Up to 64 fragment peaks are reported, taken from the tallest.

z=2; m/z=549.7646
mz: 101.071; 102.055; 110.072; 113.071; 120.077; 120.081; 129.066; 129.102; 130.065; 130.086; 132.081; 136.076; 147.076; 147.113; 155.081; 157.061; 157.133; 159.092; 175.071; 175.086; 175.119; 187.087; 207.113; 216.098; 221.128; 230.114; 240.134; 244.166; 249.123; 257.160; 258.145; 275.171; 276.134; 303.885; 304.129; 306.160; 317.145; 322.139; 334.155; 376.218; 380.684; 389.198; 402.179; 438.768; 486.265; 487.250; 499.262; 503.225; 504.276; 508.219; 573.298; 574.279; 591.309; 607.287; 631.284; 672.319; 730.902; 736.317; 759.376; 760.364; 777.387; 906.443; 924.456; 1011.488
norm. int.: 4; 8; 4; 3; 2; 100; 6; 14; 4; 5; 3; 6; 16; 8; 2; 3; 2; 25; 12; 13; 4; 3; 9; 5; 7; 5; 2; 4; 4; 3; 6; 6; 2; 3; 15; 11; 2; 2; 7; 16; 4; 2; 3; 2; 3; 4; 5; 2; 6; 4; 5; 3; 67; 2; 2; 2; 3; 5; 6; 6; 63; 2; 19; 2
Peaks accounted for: 147.11 y1; 275.17 y2; 376.22 y3; 504.28 y4; 591.31 y5; 777.39 y6; 389.20 y6++; 924.46 y7; 1011.49 y8; 175.07 b2; 322.14 b3; 508.22 b4; 129.10 y1-H2O; 130.09 y1-NH3; 257.16 y2-H2O; 258.15 y2-NH3; 486.27 y4-H2O; 487.25 y4-NH3; 573.30 y5-H2O; 574.28 y5-NH3; 759.38 y6-H2O; 760.36 y6-NH3; 380.68 y6-NH3++; 906.44 y7-H2O; 157.06 b2-H2O; 304.13 b3-H2O; 147.08 a2; 216.10 int. SQ; 230.11 int. QT; 306.16 int. FW-CO; 317.15 int. SQT; 334.16 int. FW; 402.18 int. WSQ; 503.23 int. WSQT; 101.07 imm(Q); 120.08 imm(F); 159.09 imm(W)
Peptide call: SSFWSQTQK
Estimated confidence: 0.99
Modifications: none
Formula: C49H71N13O16
Calculated mass: 1097.5142 Da
Explained intensity: 81%
Source protein: ABC-type organic anion transporter ABCA8 (ABCA8, O94911)
Location: 439-447
Observed mass: 1097.515 Da

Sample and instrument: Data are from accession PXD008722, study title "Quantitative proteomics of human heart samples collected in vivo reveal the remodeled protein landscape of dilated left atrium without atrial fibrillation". Organism: Homo sapiens. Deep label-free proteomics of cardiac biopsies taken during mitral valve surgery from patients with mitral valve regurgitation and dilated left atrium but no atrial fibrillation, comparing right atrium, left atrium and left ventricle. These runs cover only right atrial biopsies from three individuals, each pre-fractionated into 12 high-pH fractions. Sample conditions: material: right atrium biopsy; clinical group: mitral valve regurgitation; fraction: 5. Peptides were produced with trypsin as the protease. Instrument = Q Exactive; fragmentation = HCD.